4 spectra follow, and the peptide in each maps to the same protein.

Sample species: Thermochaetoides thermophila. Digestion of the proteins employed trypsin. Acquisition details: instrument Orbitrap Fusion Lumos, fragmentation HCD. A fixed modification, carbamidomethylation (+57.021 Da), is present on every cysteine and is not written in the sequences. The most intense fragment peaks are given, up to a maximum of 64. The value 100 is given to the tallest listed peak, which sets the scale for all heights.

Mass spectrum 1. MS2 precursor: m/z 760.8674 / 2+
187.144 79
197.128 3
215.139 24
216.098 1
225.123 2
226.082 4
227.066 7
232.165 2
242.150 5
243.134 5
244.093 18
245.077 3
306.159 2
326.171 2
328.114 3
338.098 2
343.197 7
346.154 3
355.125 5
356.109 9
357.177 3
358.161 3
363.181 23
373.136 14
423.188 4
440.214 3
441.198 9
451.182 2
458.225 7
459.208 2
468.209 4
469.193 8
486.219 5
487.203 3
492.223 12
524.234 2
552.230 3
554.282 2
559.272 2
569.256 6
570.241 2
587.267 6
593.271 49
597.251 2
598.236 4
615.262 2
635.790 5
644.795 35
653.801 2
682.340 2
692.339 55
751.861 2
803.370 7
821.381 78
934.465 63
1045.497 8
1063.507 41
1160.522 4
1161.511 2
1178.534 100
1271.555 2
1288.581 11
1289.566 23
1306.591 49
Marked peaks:
306.159	y2+ +MR
363.181	y3+ +G
492.223	y4+ +E
593.271	y5+ +T
692.339	y6+ +V
821.381	y7+ +E
934.465	y8+ +L
1063.507	y9+ +E
1178.534	y10+ +D
1306.591	y11+ +Q
653.801	y11++
215.139	b2+ +TL
343.197	b3+ +Q
458.225	b4+ +D
587.267	b5+ +E
346.154	y3-NH3+
803.370	y7-H2O+
1045.497	y9-H2O+
1160.522	y10-H2O+
1161.511	y10-NH3+
1288.581	y11-H2O+
1289.566	y11-NH3+
644.795	y11-H2O++
197.128	b2-H2O+
326.171	b3-NH3+
440.214	b4-H2O+
441.198	b4-NH3+
569.256	b5-H2O+
570.241	b5-NH3+
682.340	b6-H2O+
187.144	a2+
559.272	a5+
751.861	precursor-H2O++
216.098	internal-QD-CO
225.123	internal-EL-H2O
227.066	internal-DE-H2O
242.150	internal-LQ
243.134	internal-EL
244.093	internal-QD
245.077	internal-DE
355.125	internal-QDE-H2O
357.177	internal-LQD
358.161	internal-DEL
373.136	internal-QDE
459.208	internal-EVTE
486.219	internal-LQDE
487.203	internal-DELE
ID: TLQDELEVTEGMR (confidence 99%)

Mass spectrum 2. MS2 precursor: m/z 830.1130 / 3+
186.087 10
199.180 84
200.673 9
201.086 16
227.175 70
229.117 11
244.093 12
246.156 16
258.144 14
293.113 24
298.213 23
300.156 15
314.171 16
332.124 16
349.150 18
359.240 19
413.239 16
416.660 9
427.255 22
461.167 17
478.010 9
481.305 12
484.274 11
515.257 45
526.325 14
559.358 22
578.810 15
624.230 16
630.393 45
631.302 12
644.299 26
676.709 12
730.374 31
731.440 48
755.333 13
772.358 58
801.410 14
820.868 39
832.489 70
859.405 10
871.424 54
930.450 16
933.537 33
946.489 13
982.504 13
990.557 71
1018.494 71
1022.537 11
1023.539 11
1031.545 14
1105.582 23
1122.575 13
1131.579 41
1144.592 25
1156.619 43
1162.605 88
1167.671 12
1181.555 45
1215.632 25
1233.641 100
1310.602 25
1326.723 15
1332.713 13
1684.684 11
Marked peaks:
246.156	y2+ +AR
359.240	y3+ +L
559.358	y5+ +TV
630.393	y6+ +A
731.440	y7+ +T
832.489	y8+ +T
933.537	y9+ +T
990.557	y10+ +G
1105.582	y11+ +D
1162.605	y12+ +G
1233.641	y13+ +A
1332.713	y14+ +V
946.489	y19++
1031.545	y21++ +VA
1131.579	y23++ +AE
227.175	b2+ +LL
298.213	b3+ +A
427.255	b4+ +E
526.325	b5+ +V
1156.619	b11+
578.810	b11++
1326.723	b13+ +VA
1144.592	y12-H2O+
1215.632	y13-H2O+
1022.537	y21-H2O++
1122.575	y23-H2O++
199.180	a2+
201.086	internal-AE
229.117	internal-EV
244.093	internal-NE
258.144	internal-VAS
300.156	internal-AEV
314.171	internal-LAE
413.239	internal-LAEV
ID: LLAEVASKTNEVAGDGTTTATVLAR (confidence 99%)
Apparently also in the isolation window: QGYEYFVQEPNER, 2+, precursor 829.88. Ions: b2+ 186.087, b3+ 349.150, y4+ 515.257, y5+ 644.299, y6+ 772.358, y7+ 871.424, y8+ 1018.494, y9+ 1181.555, y10+ 1310.602

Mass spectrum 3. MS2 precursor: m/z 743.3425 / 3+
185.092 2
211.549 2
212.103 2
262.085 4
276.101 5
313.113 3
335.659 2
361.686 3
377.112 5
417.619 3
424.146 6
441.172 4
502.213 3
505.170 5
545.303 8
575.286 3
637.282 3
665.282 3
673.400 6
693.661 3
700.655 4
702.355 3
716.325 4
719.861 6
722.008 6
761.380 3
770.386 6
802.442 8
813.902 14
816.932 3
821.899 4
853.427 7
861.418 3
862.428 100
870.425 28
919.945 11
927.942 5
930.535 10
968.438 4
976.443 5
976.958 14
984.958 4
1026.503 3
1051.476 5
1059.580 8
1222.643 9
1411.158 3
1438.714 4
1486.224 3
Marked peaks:
545.303	y4+
673.400	y5+ +K
802.442	y6+ +E
930.535	y7+ +K
1059.580	y8+ +E
1222.643	y9+ +Y
1438.714	y11+ +SE
719.861	y11++
770.386	y12++ +T
813.902	y13++ +S
862.428	y14++ +P
919.945	y15++ +D
976.958	y16++ +N
700.655	y17+++ +M[+15.9949]
276.101	b3+ +GAM[+15.9949]
505.170	b5+ +ND
761.380	y12-H2O++
853.427	y14-H2O++
212.103	b3-CH4SO+
441.172	b5-CH4SO+
722.008	precursor-CH4SO+++
185.092	internal-PS
262.085	internal-M[+15.9949]N
377.112	internal-M[+15.9949]ND
502.213	internal-PSTSE
665.282	internal-PSTSEY
ID: GAM[+15.9949]NDPSTSEYEKEKLQER (confidence 99%)

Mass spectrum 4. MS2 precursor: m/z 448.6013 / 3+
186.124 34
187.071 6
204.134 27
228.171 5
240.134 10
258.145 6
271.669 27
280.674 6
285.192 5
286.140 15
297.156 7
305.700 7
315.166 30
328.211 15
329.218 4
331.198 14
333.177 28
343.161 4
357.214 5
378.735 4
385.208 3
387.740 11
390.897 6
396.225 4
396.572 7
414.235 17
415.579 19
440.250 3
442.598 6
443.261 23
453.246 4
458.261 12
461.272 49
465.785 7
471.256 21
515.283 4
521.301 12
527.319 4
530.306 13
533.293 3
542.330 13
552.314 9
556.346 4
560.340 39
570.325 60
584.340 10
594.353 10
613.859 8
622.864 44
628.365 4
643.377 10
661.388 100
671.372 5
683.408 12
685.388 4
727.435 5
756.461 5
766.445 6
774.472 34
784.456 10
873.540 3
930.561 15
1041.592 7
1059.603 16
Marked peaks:
204.134	y2+ +GK
333.177	y3+ +E
461.272	y4+ +K
560.340	y5+ +V
280.674	y5++
661.388	y6+ +T
331.198	y6++
774.472	y7+ +I
387.740	y7++
873.540	y8+ +V
930.561	y9+ +G
465.785	y9++
1059.603	y10+ +E
530.306	y10++
594.353	y11++ +K
396.572	y11+++
622.864	y12++ +G
415.579	y12+++
285.192	b3+ +VGK
414.235	b4+ +E
471.256	b5+ +G
570.325	b6+ +V
683.408	b7+ +I
784.456	b8+ +T
186.124	y2-H2O+
315.166	y3-H2O+
443.261	y4-H2O+
542.330	y5-H2O+
271.669	y5-H2O++
643.377	y6-H2O+
756.461	y7-H2O+
378.735	y7-H2O++
1041.592	y10-H2O+
521.301	y10-H2O++
613.859	y12-H2O++
396.225	b4-H2O+
453.246	b5-H2O+
552.314	b6-H2O+
766.445	b8-H2O+
442.598	precursor-H2O+++
187.071	internal-EG
228.171	internal-VK
240.134	internal-KE-H2O
258.145	internal-KE
286.140	internal-EGV
329.218	internal-TVK
357.214	internal-VKE
458.261	internal-TVKE
ID: VGKEGVITVKEGK (confidence 99%)

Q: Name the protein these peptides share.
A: Mitochondrial heat shock protein 60-like protein (CTHT_0006080, G0RYB3, Chaetomium thermophilum).

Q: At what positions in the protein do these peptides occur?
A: LLAEVASKTNEVAGDGTTTATVLAR (99-123), VGKEGVITVKEGK (195-207), TLQDELEVTEGMR (208-220), GAMNDPSTSEYEKEKLQER (377-395).

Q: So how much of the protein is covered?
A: 70 of the 575 residues, or 12%.